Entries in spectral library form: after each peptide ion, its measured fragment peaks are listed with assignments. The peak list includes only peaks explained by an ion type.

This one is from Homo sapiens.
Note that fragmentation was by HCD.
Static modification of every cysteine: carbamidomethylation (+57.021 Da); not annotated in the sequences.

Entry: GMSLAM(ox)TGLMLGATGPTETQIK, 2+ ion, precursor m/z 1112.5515
	147.113,5 = y1
	189.069,4 = b2
	249.090,4 = internal M(ox)T
	258.090,8 = b3-H2O
	260.196,7 = y2
	276.101,13 = b3
	370.244,4 = y3-H2O
	371.175,7 = b4-H2O
	371.228,4 = y3-NH3
	388.254,6 = y3
	389.185,5 = b4
	419.195,7 = internal SLAM(ox)
	432.227,4 = a5
	442.216,5 = b5-H2O
	460.219,6 = b5
	489.302,26 = y4
	543.257,9 = b6-CH4SO
	589.246,5 = b6-H2O
	607.257,6 = b6
	618.348,8 = y5
	644.306,5 = b7-CH4SO
	690.289,10 = b7-H2O
	747.309,5 = b8-H2O
	814.406,4 = b9-CH4SO
	816.446,23 = y7
	850.416,4 = a9
	860.402,15 = b9-H2O
	873.467,54 = y8
	878.403,6 = b9
	974.513,45 = y9
	991.446,9 = b10-H2O
	1009.447,8 = b10
	1045.548,26 = y10
	1084.561,9 = y11-H2O
	1102.573,100 = y11
	1122.541,5 = b11
	1197.645,4 = y12-H2O
	1215.657,55 = y12
	1346.697,47 = y13
	1459.780,10 = y14
	1516.802,23 = y15
	1617.849,20 = y16
	1764.872,5 = y17
Estimated probability: 0.99